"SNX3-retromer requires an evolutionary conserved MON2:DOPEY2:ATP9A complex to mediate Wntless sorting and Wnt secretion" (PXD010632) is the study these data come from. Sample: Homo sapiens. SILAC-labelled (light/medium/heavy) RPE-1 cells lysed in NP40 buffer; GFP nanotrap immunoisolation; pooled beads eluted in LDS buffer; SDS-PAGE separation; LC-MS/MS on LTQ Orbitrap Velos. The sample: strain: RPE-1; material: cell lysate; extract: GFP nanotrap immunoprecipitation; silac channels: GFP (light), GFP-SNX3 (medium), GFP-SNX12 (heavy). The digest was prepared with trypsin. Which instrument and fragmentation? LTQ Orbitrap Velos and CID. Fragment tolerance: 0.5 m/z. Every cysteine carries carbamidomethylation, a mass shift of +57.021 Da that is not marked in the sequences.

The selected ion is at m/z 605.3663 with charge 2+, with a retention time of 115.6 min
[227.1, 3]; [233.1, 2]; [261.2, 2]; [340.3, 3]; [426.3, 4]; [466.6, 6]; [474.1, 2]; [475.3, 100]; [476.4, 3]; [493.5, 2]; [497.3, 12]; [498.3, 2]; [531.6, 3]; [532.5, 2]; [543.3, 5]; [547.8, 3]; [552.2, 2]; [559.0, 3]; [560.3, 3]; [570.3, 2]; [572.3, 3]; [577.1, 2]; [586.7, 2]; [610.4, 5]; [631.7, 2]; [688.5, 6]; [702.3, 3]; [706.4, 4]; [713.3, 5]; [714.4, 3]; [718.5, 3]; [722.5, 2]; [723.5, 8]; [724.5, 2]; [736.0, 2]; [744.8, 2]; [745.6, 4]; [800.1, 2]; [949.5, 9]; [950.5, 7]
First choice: FLPEILALQR[Label:13C(6)15N(4)]
Confidence: 0.99
Other candidates: none found
Precursor error: +2.0 ppm
Share of listed intensity explained: 71%
Bonds covered: 5 of 9
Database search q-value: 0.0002
Protein's organism: Homo sapiens
Observed mass: 1208.718 Da
Order not shown by the fragments: F1-L2, P3-E4, L8-R10
Fragment ions: y8++ at 475.3, y4 at 497.3, y8 at 949.5, y6 at 723.5, y8 isotope at 950.5, y5 at 610.4, b6 at 713.3, y3 at 426.3, y6-NH3 at 706.4, b3-H2O at 340.3, a5 at 572.3, b6 isotope at 714.4, y6 isotope at 724.5, a2 at 233.1, y4 isotope at 498.3, b2 at 261.2